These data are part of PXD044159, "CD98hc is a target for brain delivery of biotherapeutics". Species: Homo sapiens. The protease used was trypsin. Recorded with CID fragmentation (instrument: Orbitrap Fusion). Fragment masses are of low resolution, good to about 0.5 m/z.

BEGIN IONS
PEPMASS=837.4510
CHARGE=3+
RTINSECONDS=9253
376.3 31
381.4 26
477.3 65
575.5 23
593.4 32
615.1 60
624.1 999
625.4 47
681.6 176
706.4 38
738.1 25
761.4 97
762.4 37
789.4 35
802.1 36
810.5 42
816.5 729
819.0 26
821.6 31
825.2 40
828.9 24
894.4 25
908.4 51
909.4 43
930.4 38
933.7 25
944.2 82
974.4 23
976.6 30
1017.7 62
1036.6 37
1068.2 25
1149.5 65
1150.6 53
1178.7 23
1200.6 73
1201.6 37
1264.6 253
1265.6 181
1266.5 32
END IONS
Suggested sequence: [TMT6plex]-GLM[Oxidation]VSLSTDDPLQFHFTK[TMT6plex]
Posterior probability: 0.99
Not ruled out: none
Modifications: a TMT 6/10/11-plex tag on the N-terminus, oxidation on M3 and a TMT 6/10/11-plex tag on K18
Chemical formula: C108[13C]8H182N24[15N]2O33S
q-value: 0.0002
Source protein: AMP deaminase 2 (AMPD2, Q01433)
Species: Homo sapiens
Order not shown by the fragments: G1-S7, T8-D10, P11-L12
Peak assignments: 624.1: y8²⁺ or b10-H2O²⁺ | 1264.6: b10 | 1265.6: b10 13C | 681.6: y9²⁺ or b11²⁺ | 761.4: y4 | 944.2: b15²⁺ | 477.3: y2 | 1017.7: b16²⁺ | 908.4: y5 | 762.4: y4 13C | 1036.6: y6 | 802.1: b13²⁺ | 789.4: y11²⁺ | 376.3: y1 | 1068.2: b17²⁺